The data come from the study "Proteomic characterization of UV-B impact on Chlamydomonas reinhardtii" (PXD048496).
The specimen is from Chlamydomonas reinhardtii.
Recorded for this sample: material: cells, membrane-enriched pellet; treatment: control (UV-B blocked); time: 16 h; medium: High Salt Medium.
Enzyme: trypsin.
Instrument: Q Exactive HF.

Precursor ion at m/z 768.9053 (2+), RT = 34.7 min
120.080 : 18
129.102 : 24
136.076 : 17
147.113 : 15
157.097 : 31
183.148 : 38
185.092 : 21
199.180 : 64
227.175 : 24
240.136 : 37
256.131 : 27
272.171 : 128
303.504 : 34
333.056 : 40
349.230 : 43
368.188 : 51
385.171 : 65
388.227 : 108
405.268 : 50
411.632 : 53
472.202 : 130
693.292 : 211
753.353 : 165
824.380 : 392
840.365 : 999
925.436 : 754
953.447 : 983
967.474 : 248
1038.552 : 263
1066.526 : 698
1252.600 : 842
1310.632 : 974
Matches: {"LLGGGTLTASYDAAAR": "90%"}
Modified residues: none | Elemental formula: C66H109N19O23 | Theoretical neutral mass: 1535.7944 Da | Precursor error: +1.1 ppm | Explained intensity: 33% | Bond coverage: 5 of 15 | Protein match: Uncharacterized protein (CHLRE_17g722750v5, A8J6H7) | Organism: Chlamydomonas reinhardtii | Order not fixed by the main ion series: G3-L7, S10-D12, A13-R16
What each peak is: 136.076 is Imm-Y, 199.180 is a(2), 227.175 is b(2), 388.227 is y(4), 753.353 is y(7), 824.380 is y(8), 925.436 is y(9), 1310.632 is y(14)